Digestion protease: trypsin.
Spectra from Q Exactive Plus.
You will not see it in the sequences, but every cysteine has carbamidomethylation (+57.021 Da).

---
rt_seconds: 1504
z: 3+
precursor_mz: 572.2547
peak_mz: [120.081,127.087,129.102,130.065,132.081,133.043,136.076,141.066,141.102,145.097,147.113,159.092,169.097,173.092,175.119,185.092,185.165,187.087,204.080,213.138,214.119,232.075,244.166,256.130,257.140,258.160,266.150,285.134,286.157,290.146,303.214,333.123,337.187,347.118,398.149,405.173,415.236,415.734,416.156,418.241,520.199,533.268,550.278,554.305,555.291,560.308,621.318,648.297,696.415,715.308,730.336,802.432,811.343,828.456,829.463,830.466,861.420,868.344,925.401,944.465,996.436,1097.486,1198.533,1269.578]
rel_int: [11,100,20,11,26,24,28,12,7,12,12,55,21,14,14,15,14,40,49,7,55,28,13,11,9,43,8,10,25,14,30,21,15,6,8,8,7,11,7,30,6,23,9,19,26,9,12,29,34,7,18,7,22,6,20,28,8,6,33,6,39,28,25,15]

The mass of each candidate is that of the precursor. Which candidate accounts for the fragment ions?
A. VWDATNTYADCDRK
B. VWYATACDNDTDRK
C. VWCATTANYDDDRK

C fits best.

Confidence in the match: 99%
Interpreted peaks: y1 = 147.113 | y2 = 303.214 | y3 = 418.241 | y4 = 533.268 | y5 = 648.297 | y7 = 925.401 | y8 = 996.436 | y9 = 1097.486 | y10 = 1198.533 | y11 = 1269.578 | y12++ = 715.308 | b2 = 286.157 | y1-H2O = 129.102 | a2 = 258.160 | internal CAT = 333.123 | imm C(cam) = 133.043 | imm Y = 136.076 | imm W = 159.092